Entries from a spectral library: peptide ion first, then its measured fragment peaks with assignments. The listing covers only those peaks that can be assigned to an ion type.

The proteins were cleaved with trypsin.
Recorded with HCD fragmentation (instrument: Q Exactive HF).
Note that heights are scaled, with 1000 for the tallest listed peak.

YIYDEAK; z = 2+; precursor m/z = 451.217
136.076 1000 = Imm-Y
249.160 421 = a(2)
625.283 302 = y(5)
129.103 288 = y(1)-H2O
147.113 269 = y(1)
201.124 256 = y(2)-NH3
130.087 212 = y(1)-NH3
218.150 173 = y(2)
102.055 145 = Imm-E
738.369 99 = y(6)
279.098 94 = int YD
408.140 78 = int YDE
329.181 65 = y(3)-H2O
462.221 61 = y(4)
277.154 57 = b(2)
347.193 52 = y(3)
316.114 41 = int DEA
251.102 38 = int YD-CO
479.178 35 = int YDEA
200.139 32 = y(2)-H2O
Posterior probability: 99%

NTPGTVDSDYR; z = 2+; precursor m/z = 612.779
338.182 1000 = y(2)
1009.458 805 = y(9)
505.233 605 = y(9)++
188.103 602 = a(2)
912.405 571 = y(8)
655.268 362 = y(5)
496.226 266 = y(9)-H2O++
155.082 260 = int PG
256.129 259 = int TPG
216.098 240 = b(2)
540.241 220 = y(4)
855.392 205 = y(7)
754.336 172 = y(6)
175.119 129 = y(1)
894.392 79 = y(8)-H2O
127.087 78 = int PG-CO
470.222 77 = int PGTVD
238.119 60 = int TPG-H2O
136.075 52 = Imm-Y
321.155 51 = y(2)-NH3
199.071 42 = b(2)-NH3
447.701 40 = y(8)-H2O++
603.776 38 = prec-H2O++
158.092 26 = y(1)-NH3
Posterior probability: 99%

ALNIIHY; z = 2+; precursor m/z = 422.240
157.134 1000 = a(2)
319.140 586 = y(2)
110.072 414 = Imm-H
185.128 273 = b(2)
228.134 202 = int LN
659.351 144 = y(5)
200.139 140 = int LN-CO
251.150 137 = int IH
432.224 123 = y(3)
301.129 76 = y(2)-H2O
478.277 72 = int NIIH
341.218 54 = int LNI
299.171 50 = b(3)
642.323 48 = y(5)-NH3
136.076 44 = Imm-Y
545.308 37 = y(4)
223.156 35 = int IH-CO
364.236 28 = int IIH
182.081 27 = y(1)
772.434 14 = y(6)
Posterior probability: 99%